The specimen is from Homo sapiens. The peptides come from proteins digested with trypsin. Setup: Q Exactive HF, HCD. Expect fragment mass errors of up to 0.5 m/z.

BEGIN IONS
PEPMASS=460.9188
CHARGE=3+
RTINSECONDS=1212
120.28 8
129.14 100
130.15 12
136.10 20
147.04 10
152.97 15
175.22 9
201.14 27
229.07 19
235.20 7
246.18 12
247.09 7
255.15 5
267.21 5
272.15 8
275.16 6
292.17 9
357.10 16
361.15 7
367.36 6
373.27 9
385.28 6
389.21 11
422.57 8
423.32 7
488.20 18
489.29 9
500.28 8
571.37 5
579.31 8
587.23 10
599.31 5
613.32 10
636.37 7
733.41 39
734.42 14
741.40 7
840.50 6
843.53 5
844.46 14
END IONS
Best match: YKPMQPGPHVVK (prob. 99%)
Modifications: none; Calculated monoisotopic mass: 1379.7384 Da; Precursor error: -2.8 ppm; Matched intensity: 56%; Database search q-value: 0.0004; Precursor neutral mass: 1379.735 Da; Residues whose order the peaks leave open: Y1-K2, M4-Q5, P8-V10
Peaks accounted for: y1-H2O at 129.14, y7 at 733.41, immonium Y at 136.10, y2-NH3 at 229.07, y7 iso1 at 734.42, y8-NH3 at 844.46, y2 at 246.18, b3 at 389.21, y1 at 147.04, b2 at 292.17, b6^2 at 373.27, y5 at 579.31, y6 at 636.37, a3 at 361.15, b2-NH3 at 275.16, y7^2 at 367.36